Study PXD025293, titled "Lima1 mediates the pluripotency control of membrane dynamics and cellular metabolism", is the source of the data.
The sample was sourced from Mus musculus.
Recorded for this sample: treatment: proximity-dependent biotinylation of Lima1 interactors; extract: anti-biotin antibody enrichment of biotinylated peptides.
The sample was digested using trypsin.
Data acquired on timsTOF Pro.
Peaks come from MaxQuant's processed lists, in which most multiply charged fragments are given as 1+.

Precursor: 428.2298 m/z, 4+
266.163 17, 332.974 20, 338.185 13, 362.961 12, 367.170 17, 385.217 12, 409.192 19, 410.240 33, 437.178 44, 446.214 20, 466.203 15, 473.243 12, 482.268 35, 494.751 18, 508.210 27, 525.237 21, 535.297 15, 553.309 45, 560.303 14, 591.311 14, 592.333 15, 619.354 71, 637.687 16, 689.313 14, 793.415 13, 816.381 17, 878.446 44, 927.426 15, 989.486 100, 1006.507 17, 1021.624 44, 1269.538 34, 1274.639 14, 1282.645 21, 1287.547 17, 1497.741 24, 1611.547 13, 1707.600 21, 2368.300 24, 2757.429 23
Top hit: VISQYLQSTHAPTHK
Chance of being right: 0.99
Modifications: none | Monoisotopic mass: 1708.8897 Da | Mass error: +0.2 ppm | Explained intensity: 42% | Protein match: Poly [ADP-ribose] polymerase 2 (Parp2, O88554) | Precursor neutral mass: 1708.890 Da | Order taken from the database: V1-I2, S3-Q4, S8-H10, T13-K15
Peak identities: 989.486 [y9-NH3] | 553.309 [y5] | 878.446 [y8] | 482.268 [y4] | 410.240 [b4-H2O] | 1497.741 [y13] | 1282.645 [y11] | 494.751 [y9-H2O²⁺] | 1006.507 [y9] | 266.163 [y2-H2O] | 535.297 [y5-H2O] | 560.303 [y10²⁺] | 591.311 [b5] | 385.217 [y3]